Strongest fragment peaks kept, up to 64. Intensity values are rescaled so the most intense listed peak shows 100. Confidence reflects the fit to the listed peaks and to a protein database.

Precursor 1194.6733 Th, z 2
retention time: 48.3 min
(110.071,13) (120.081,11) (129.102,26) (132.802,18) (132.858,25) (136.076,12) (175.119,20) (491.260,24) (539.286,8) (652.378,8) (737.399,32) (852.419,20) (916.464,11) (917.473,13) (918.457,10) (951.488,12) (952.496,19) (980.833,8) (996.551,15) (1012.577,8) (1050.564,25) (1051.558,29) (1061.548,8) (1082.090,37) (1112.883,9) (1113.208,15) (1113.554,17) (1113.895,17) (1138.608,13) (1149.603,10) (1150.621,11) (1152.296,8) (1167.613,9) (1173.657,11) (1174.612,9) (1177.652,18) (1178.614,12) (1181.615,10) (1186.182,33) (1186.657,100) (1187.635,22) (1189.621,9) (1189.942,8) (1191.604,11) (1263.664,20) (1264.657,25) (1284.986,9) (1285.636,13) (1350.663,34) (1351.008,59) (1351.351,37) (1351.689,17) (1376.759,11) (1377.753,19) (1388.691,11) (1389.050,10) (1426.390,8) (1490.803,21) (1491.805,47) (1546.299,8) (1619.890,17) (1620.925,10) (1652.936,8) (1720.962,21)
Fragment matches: [(737.399, "y7"), (1051.558, "y10 M+1"), (1264.657, "y12 M+1"), (1050.564, "y10"), (491.260, "y5"), (1490.803, "y14"), (852.419, "y8"), (1263.664, "y12"), (175.119, "y1"), (951.488, "y9"), (120.081, "F immonium"), (1376.759, "y13"), (1149.603, "y11"), (539.286, "b6-NH3"), (652.378, "b7-NH3"), (1012.577, "b10")]
Proposed sequence: LLGNGTLTKNLNVVVDFVSASAR
How sure: 0.90
Modifications: none
Formula: C105H178N30O33
Precursor mass error: +6.2 ppm
Intensity explained: 24%
Bonds covered: 10 of 22
Species: Akkermansia muciniphila
Observed mass: 2387.332 Da

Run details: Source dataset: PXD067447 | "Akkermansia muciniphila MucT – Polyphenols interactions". Sampled organism(s): Akkermansia muciniphila ATCC BAA-835. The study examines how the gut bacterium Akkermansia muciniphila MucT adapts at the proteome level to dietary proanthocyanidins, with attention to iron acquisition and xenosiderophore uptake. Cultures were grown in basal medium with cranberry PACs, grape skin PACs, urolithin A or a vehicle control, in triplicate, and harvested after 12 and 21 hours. Experimental condition: strain: MucT (ATCC BAA-835); material: cells; medium: basal medium; treatment: vehicle control; time: 21 h. Proteins were proteolysed with trypsin. Acquisition: HCD on Orbitrap Exploris 480.